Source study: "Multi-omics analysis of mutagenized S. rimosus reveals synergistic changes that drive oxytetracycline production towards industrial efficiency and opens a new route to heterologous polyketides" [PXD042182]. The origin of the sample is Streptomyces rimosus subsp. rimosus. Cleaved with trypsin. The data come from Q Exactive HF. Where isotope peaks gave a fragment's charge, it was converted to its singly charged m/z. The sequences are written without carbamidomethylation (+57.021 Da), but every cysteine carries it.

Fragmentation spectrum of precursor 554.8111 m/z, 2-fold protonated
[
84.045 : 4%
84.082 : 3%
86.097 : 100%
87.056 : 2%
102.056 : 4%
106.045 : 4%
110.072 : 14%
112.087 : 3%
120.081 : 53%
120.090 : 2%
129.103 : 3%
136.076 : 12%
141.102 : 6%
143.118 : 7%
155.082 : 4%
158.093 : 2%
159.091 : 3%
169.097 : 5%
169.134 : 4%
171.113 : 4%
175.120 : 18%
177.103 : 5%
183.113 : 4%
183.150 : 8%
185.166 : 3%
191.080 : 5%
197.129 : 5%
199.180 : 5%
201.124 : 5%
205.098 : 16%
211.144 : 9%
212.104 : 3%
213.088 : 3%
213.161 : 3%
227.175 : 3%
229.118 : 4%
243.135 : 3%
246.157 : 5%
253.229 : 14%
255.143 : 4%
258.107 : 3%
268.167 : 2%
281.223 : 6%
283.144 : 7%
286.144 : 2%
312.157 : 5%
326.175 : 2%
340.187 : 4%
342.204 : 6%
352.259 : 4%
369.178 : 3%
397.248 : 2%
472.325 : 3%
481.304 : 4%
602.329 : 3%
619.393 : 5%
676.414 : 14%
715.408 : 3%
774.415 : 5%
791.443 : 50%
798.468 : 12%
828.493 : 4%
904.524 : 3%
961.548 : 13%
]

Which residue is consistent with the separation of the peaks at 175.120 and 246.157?
The residue mass of alanine (A) is 71.037, which matches the gap of 71.037.

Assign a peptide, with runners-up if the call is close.
FGLN[+0.9840]GFLIAR, probability 0.99

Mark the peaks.
175.120 y1 +R, 246.157 y2 +A, 472.325 y4 +LI, 619.393 y5 +F, 676.414 y6 +G, 791.443 y7 +N[+0.9840], 904.524 y8 +L, 961.548 y9 +G, 205.098 b2 +FG, 158.093 y1-17, 774.415 y7-17, 177.103 a2, 143.118 int(GL-28), 171.113 int(GL), 199.180 int(LI-28), 201.124 int(LN[+0.9840]-28), 227.175 int(LI), 229.118 int(LN[+0.9840]), 86.097 imm L/I, 112.087 imm R-17, 120.081 imm F

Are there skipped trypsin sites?
There are none.